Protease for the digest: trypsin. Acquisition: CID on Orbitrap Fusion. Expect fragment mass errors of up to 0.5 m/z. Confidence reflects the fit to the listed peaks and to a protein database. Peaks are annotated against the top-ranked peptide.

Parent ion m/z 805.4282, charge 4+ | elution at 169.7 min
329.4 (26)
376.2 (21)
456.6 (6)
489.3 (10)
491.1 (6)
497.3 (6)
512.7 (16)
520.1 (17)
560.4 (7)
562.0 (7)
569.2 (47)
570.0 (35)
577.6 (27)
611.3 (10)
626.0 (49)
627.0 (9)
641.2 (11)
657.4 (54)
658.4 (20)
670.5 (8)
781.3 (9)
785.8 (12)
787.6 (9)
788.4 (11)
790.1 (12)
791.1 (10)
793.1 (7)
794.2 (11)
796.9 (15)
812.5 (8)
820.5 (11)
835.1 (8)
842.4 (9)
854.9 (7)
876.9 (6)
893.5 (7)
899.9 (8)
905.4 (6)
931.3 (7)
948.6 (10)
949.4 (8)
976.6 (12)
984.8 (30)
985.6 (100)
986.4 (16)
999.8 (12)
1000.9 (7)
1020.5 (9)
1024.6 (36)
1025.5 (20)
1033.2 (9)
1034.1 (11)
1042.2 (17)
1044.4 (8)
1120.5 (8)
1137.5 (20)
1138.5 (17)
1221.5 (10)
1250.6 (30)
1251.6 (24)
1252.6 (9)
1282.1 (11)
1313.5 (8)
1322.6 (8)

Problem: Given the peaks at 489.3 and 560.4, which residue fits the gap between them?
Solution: Between the peaks lies a gap of 71.1, matching alanine (A), for which the residue mass is 71.0.

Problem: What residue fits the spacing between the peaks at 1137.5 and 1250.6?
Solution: Peak-to-peak difference 113.1; matches leucine or isoleucine (L/I), residue mass 113.1.

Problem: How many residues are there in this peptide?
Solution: Peptide length = 26 residues.

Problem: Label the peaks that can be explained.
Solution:
m/z 329.4: y4++
m/z 376.2: y1+
m/z 489.3: y2+
m/z 560.4: y3+
m/z 569.2: b8++
m/z 657.4: y4+
m/z 658.4: y4+ iso1
m/z 670.5: y11++
m/z 820.5: y14++
m/z 842.4: y6+
m/z 876.9: y15-H2O++
m/z 893.5: b6+
m/z 984.8: y17++
m/z 1020.5: y8-H2O+
m/z 1024.6: b17-H2O++ or b7+
m/z 1120.5: b8-NH3+
m/z 1137.5: b8+
m/z 1138.5: b8+ iso1
m/z 1250.6: b9+
m/z 1251.6: b9+ iso1
m/z 1282.1: b22++

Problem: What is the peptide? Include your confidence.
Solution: (tmt)-TEFTQGMILPTMNGESVDPVGQPALK(tmt)
Match confidence: 0.99
Could also be: none

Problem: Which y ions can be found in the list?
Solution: y1, y2, y3, y4, y6, y11, y14 and y17.

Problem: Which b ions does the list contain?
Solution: b6, b8, b9 and b22.

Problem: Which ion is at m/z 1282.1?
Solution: m/z 1282.1: b22++, the first 22 residues (TEFTQGMILPTMNGESVDPVGQ), charge 2+.

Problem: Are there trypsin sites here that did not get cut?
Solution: None were missed.